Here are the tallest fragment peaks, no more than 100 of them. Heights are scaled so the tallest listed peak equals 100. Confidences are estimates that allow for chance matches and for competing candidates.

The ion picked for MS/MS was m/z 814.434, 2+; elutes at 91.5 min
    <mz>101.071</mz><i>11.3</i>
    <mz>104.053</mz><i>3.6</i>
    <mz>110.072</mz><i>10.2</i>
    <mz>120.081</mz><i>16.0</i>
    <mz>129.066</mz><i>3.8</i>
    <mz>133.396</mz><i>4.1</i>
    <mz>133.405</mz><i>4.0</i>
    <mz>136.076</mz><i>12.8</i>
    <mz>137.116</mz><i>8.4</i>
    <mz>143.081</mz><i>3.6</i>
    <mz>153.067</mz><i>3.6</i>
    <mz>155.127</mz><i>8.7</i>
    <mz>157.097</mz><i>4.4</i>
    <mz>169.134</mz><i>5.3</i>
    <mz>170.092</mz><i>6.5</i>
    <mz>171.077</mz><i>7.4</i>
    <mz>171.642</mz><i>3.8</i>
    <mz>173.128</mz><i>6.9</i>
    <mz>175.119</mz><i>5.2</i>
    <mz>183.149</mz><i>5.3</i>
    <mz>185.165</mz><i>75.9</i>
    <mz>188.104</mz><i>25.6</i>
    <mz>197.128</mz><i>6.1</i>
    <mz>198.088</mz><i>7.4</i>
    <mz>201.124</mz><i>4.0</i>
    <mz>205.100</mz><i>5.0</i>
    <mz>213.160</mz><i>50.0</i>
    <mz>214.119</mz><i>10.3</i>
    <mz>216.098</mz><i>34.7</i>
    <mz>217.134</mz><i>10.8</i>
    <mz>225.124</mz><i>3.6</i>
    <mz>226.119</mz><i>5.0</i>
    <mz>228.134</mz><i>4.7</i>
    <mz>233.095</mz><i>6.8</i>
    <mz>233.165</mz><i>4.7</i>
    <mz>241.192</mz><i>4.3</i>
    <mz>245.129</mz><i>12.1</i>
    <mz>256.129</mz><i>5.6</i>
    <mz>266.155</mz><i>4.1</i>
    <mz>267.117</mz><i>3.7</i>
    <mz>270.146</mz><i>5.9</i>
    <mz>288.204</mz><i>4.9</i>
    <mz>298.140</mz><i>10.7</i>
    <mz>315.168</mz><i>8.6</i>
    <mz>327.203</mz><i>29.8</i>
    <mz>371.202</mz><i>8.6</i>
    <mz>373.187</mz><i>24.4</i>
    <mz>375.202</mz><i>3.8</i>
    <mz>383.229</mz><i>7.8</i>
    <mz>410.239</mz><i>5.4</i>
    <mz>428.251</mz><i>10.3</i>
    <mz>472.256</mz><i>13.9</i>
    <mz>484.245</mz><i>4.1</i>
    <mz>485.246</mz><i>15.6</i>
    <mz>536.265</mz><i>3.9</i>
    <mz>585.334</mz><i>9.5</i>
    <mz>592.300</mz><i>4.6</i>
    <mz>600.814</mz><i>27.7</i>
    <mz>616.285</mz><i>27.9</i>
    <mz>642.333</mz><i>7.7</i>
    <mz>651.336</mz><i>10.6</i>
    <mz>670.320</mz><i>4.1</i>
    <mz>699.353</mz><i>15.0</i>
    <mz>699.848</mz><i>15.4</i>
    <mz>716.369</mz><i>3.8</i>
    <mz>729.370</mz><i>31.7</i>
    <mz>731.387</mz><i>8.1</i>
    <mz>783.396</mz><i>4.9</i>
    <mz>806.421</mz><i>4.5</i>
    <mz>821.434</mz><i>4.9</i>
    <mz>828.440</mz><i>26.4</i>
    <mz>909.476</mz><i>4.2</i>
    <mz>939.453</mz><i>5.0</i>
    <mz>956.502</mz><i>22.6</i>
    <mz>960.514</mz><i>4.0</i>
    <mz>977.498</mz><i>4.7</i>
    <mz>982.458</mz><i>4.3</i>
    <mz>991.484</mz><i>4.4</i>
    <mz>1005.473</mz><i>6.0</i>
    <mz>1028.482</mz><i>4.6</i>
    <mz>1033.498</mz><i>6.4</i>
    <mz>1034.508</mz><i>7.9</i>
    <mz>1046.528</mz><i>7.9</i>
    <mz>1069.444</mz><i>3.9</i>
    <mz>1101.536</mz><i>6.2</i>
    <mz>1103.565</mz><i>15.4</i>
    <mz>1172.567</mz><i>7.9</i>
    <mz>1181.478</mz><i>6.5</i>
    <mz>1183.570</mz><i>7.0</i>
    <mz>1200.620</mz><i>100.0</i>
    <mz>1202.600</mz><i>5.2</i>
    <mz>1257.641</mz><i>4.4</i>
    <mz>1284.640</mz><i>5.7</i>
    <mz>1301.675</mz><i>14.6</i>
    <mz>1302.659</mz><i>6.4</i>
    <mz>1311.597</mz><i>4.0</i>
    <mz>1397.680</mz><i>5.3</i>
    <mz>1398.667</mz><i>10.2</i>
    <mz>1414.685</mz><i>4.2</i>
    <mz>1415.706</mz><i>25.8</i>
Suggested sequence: IVNTPFQVLMNSEK[Label:13C(6)15N(2)]
Posterior probability: 99%
PTMs: a heavy SILAC label on K14
Chemical formula: C66[13C]6H118N16[15N]2O22S
Monoisotopic mass: 1626.8531 Da
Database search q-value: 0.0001
Protein match: Transmembrane 9 superfamily member 4 (TM9SF4, Q92544)
Species: Homo sapiens
Measured neutral mass: 1626.853 Da
Matched peaks: Q immonium at 101.071; M immonium at 104.053; F immonium at 120.081; y(1)-H2O at 137.116; y(1) at 155.127; a(2) at 185.165; internal NT-CO at 188.104; internal NT-H2O at 198.088; b(2) at 213.160; internal VN at 214.119; internal NT at 216.098; internal PF-CO at 217.134; internal QV at 228.134; internal PF at 245.129; internal VNT at 315.168; b(3) at 327.203; y(3) at 371.202; internal PFQ at 373.187; internal FQV at 375.202; b(4)-H2O at 410.239; b(4) at 428.251; internal PFQV at 472.256; y(4) at 485.246; y(10)-NH3^2 at 592.300; y(10)^2 at 600.814; y(5) at 616.285; y(11)-H2O^2 at 642.333; y(11)^2 at 651.336; y(12)-H2O^2 at 699.353; y(12)-NH3^2 at 699.848; y(6) at 729.370; y(7) at 828.440; y(8) at 956.502; y(9) at 1103.565; y(10) at 1200.620; y(11)-NH3 at 1284.640; y(11) at 1301.675; y(12) at 1415.706

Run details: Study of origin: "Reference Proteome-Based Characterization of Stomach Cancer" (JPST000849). The sample originates from Homo sapiens. Recorded for this sample: strain: SNU-1; material: cells; health: stomach cancer; fraction: fraction 7. The proteins were cleaved with trypsin. Run on Q Exactive, fragmented with HCD.